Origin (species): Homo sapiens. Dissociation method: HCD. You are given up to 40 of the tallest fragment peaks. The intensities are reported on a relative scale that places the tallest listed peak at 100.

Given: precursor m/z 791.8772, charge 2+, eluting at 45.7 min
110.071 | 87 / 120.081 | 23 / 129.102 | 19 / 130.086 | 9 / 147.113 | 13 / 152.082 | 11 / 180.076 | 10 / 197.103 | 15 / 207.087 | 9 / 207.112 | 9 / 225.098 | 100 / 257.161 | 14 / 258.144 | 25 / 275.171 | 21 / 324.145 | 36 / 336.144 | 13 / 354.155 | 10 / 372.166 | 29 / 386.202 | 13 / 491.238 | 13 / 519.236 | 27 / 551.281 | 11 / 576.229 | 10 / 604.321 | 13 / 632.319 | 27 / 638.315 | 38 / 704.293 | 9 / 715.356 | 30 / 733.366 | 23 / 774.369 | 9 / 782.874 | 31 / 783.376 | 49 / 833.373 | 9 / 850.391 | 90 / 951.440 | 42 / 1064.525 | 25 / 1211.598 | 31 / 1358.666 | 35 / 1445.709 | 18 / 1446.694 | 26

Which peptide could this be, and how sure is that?
HSFFLTPDSFEQK - confident

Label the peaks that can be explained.
147.11 y_1, 275.17 y_2, 551.28 y_4, 638.32 y_5, 850.39 y_7, 951.44 y_8, 1064.53 y_9, 1211.60 y_10, 1358.67 y_11, 225.10 b_2, 372.17 b_3, 519.24 b_4, 632.32 b_5, 733.37 b_6, 129.10 y_1-H2O, 130.09 y_1-NH3, 257.16 y_2-H2O, 258.14 y_2-NH3, 386.20 y_3-H2O, 833.37 y_7-NH3, 207.09 b_2-H2O, 354.16 b_3-H2O, 715.36 b_6-H2O, 197.10 a_2, 491.24 a_4, 604.32 a_5, 782.87 precursor-H2O 2+, 576.23 internal PDSFE, 704.29 internal PDSFEQ, 110.07 immonium H, 120.08 immonium F, 783.38 precursor-H2O 2+ M+1

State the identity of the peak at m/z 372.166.
The ion b_3 accounts for m/z 372.166: the first 3 residues (HSF), charge 1+.